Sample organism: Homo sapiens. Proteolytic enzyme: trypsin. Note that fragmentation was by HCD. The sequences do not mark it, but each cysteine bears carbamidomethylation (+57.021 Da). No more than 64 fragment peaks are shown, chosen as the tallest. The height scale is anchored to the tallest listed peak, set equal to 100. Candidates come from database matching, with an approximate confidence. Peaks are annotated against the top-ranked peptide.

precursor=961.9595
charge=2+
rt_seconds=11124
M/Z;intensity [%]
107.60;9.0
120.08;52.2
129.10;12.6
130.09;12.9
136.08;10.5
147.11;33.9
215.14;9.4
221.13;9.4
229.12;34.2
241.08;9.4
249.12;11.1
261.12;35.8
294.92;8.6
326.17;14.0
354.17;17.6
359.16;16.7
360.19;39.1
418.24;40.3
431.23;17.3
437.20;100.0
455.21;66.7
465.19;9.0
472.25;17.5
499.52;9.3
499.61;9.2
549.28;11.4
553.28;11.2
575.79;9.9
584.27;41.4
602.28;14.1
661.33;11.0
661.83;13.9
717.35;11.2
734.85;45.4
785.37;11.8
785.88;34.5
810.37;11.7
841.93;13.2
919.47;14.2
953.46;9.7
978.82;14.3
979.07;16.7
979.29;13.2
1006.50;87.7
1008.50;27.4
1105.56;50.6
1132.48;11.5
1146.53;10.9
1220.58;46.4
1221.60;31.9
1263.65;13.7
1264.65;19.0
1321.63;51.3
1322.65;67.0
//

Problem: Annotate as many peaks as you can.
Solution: 437.20 is b4-H2O | 1006.50 is y8 | 455.21 is b4 | 120.08 is immonium F | 1321.63 is y11 | 1105.56 is y9 | 1220.58 is y10 | 734.85 is y12++ | 584.27 is b5-H2O | 418.24 is y3 | 147.11 is y1 | 354.17 is b3 | 919.47 is y7 | 602.28 is b5 | 326.17 is a3 | 661.83 is y11++ isotope | 841.93 is y14++ | 130.09 is y1-NH3 | 129.10 is y1-H2O | 785.37 is y13++ | 549.28 is y4 | 553.28 is y9++ | 249.12 is internal-TF | 661.33 is y11++ | 953.46 is precursor-NH3++ | 241.08 is b2 | 221.13 is internal-TF-CO | 215.14 is internal-IT

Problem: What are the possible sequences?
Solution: [Gln->pyro-Glu]-QEITFTDVSEQLMRDK
Estimated confidence: 0.99
Lower-ranked matches: n/a